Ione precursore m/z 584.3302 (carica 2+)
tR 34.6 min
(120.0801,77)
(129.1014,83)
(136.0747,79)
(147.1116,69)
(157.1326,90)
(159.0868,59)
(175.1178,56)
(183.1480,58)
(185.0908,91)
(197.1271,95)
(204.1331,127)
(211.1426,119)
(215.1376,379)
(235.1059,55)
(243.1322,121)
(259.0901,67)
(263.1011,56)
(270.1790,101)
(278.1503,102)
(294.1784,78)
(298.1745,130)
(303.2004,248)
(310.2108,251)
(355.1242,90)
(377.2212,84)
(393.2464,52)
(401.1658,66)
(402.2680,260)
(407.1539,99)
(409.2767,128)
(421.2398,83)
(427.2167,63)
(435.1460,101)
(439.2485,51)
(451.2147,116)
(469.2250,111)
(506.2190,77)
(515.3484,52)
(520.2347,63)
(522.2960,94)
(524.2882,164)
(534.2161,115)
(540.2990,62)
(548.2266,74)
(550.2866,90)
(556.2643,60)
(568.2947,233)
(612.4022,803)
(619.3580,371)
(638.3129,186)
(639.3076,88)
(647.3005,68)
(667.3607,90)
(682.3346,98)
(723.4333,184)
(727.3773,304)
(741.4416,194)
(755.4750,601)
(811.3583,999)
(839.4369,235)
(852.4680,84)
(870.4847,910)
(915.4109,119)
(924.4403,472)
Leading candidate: [Acetyl]-AAIEEPIVVGK (confident, 99%)
PTMs: acetylation on the N-terminus; Calculated monoisotopic mass: 1166.6547 Da; Mass error: -7.6 ppm; Explained intensity: 37%; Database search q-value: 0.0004; Source protein: Uncharacterized protein (PPAR00522_LOCUS20452, A0A7S0VLB8); Residues: 2-12; Residues whose order the peaks leave open: A1-A2
Peaks accounted for:
| m/z | ion |
|---|---|
| 129.1014 | y1-H2O |
| 147.1116 | y1 |
| 185.0908 | b2 |
| 204.1331 | y2 |
| 270.1790 | a3 |
| 298.1745 | b3 |
| 303.2004 | y3 |
| 310.2108 | internal PIV |
| 402.2680 | y4 |
| 409.2767 | internal PIVV |
| 427.2167 | b4 |
| 439.2485 | internal EPIV |
| 469.2250 | internal IEEP |
| 515.3484 | y5 |
| 556.2643 | b5 |
| 612.4022 | y6 |
| 723.4333 | y7-H2O |
| 741.4416 | y7 |
| 852.4680 | y8-H2O |
| 870.4847 | y8 |
Another precursor seems to contribute: EILGDDFVMK (2+), giving b2 243.1322, y2 278.1503, y3 377.2212, y4 524.2882, y5 639.3076, y7 811.3583, y8 924.4403

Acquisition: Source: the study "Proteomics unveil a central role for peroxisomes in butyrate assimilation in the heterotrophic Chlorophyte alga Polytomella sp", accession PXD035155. The material is from Polytomella sp. SAG 198.80. Sample conditions: strain: SAG 198.80; material: cells; medium: HAP medium with acetate (1 gC/L); time: exponential growth phase. Digest: trypsin. What were the spectra measured on? Q Exactive HF.